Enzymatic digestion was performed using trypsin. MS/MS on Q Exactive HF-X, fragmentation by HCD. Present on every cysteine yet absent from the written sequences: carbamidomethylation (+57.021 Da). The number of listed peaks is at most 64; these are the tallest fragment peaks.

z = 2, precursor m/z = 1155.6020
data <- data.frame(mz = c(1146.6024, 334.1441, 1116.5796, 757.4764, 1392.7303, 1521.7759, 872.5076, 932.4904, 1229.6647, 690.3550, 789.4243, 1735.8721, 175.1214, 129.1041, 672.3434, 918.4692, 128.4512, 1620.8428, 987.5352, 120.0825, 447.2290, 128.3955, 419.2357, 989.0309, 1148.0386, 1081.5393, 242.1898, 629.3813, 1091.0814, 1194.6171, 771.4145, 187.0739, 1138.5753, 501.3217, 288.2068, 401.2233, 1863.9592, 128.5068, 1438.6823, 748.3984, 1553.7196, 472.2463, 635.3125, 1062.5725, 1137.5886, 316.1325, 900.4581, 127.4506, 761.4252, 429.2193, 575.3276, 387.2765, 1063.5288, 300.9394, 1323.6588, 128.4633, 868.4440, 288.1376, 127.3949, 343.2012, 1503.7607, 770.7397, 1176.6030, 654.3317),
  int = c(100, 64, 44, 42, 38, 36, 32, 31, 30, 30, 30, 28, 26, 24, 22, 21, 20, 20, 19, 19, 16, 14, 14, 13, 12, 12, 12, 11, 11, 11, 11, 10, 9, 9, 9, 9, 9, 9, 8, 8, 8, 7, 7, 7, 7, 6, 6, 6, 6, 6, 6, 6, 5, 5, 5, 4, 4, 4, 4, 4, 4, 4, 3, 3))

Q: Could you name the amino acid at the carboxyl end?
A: Arginine, symbol R.

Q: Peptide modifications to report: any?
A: None.

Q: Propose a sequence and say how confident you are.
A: EGFIKDVEYIEDDKQNVIR, probability 0.99

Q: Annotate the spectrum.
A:
120.0825	F immonium
175.1214	y1
187.0739	b2
242.1898	internal IK
288.2068	y2
316.1325	b3-H2O
334.1441	b3
343.2012	internal KDV
387.2765	y3
419.2357	a4
429.2193	b4-H2O
447.2290	b4
472.2463	internal KDVE
501.3217	y4
575.3276	b5
629.3813	y5
672.3434	b6-H2O
690.3550	b6
757.4764	y6
761.4252	a7
771.4145	b7-H2O
789.4243	b7
868.4440	y14^2
872.5076	y7
900.4581	b8-H2O
918.4692	b8
932.4904	y15^2
987.5352	y8
989.0309	y16^2
1062.5725	y17^2
1063.5288	b9-H2O
1081.5393	b9
1091.0814	y18^2
1116.5796	y9
1146.6024	prec-H2O^2
1176.6030	b10-H2O
1194.6171	b10
1229.6647	y10
1323.6588	b11
1392.7303	y11
1438.6823	b12
1503.7607	y12-H2O
1521.7759	y12
1553.7196	b13
1620.8428	y13
1735.8721	y14
1863.9592	y15

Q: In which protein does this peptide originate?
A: Small ribosomal subunit protein uS8 (rpsH, A0AAW9K143, Carnobacterium maltaromaticum), residues 43 to 61.